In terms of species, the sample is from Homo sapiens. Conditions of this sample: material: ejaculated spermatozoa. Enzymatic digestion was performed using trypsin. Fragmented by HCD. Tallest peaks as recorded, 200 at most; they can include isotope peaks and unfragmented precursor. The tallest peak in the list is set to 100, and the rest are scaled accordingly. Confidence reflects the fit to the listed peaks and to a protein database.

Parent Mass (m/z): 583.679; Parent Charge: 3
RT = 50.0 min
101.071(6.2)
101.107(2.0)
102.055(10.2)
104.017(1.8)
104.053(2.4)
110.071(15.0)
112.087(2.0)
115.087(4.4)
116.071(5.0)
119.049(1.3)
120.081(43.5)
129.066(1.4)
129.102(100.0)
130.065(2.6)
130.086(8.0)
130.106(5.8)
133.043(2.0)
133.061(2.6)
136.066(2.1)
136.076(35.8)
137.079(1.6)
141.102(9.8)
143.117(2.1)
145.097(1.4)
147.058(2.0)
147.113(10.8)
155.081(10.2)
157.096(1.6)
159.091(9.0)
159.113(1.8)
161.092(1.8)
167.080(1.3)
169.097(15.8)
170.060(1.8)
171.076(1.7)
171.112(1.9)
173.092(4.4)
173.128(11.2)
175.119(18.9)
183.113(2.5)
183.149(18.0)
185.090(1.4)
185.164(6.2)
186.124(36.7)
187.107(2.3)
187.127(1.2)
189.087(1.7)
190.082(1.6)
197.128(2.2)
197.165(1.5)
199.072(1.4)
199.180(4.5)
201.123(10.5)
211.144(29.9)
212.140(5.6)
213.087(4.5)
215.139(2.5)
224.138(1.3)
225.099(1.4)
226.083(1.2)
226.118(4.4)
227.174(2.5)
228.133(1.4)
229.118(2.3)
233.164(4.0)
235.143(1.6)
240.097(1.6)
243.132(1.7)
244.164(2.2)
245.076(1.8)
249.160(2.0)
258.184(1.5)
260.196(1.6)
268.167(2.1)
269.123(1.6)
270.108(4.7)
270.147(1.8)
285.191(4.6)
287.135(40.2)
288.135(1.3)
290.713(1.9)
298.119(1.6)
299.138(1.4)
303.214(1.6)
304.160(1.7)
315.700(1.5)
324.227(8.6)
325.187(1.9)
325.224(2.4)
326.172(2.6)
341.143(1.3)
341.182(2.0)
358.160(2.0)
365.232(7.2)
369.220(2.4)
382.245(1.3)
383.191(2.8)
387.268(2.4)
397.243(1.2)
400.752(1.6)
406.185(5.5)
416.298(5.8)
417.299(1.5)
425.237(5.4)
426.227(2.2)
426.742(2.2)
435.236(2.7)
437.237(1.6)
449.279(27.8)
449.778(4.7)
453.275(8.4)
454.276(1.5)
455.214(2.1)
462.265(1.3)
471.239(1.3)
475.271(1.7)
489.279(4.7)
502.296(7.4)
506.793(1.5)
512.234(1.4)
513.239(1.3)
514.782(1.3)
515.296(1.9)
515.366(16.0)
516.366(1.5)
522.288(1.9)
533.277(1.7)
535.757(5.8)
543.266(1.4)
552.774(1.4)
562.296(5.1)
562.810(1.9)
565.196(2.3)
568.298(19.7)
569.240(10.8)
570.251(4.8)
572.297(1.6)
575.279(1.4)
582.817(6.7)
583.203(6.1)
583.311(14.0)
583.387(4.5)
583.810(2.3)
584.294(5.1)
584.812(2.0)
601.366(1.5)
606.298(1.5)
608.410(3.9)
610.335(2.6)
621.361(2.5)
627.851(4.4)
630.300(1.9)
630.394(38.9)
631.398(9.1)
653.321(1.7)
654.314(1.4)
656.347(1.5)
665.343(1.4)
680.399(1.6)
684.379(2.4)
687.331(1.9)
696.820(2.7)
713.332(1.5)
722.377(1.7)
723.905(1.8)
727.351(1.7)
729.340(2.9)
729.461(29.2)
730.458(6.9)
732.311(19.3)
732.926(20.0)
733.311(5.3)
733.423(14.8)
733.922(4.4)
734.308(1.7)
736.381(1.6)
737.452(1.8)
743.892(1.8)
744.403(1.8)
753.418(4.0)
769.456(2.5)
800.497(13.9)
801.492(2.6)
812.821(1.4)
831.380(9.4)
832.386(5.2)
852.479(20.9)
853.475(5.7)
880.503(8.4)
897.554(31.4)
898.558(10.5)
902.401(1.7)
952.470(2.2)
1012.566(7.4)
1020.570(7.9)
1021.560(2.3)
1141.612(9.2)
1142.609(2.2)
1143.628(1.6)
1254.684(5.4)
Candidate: VGKPLIEDPAVDVIRK [0.99]
PTMs: none
Formula: C79H137N21O23
Calculated monoisotopic mass: 1748.0196 Da
Backbone bonds with an ion: 14 of 15
Source protein: Coiled-coil domain-containing protein 180 (CCDC180, Q9P1Z9)
Neutral mass: 1748.015 Da
Peak annotations: immonium K 101.107; immonium E 102.055; immonium R-NH3 112.087; a2 129.102; y1-NH3 130.086; a2 isotope 130.106; y1 147.113; b2 157.096; b4-NH3++ 183.113; y4++ 258.184; b3-NH3 268.167; b3 285.191; y2 303.214; y5++ 315.700; int PLI 324.227; int IED 358.160; y6++ 365.232; b4 382.245; int DPAV 383.191; y7++ 400.752; y3 416.298; y3 isotope 417.299; b8++ 426.742; y8++ 449.279; y8++ isotope 449.778; int IEDP 455.214; b9++ 475.271; y9++ 506.793; y4 515.366; y4 isotope 516.366; y10-NH3++ 562.810; int PLIED 568.298; b6 608.410; y11++ 627.851; y5 630.394; y5 isotope 631.398; b14++ 723.905; y6 729.461; y6 isotope 730.458; y13++ 732.926; y13++ isotope 733.423; y13++ 2nd isotope 733.922; b7 737.452; y7 800.497; b8 852.479; b8 isotope 853.475; y8 897.554; y8 isotope 898.558; y9 1012.566; b10 1020.570; y10 1141.612; y10 isotope 1142.609; y11 1254.684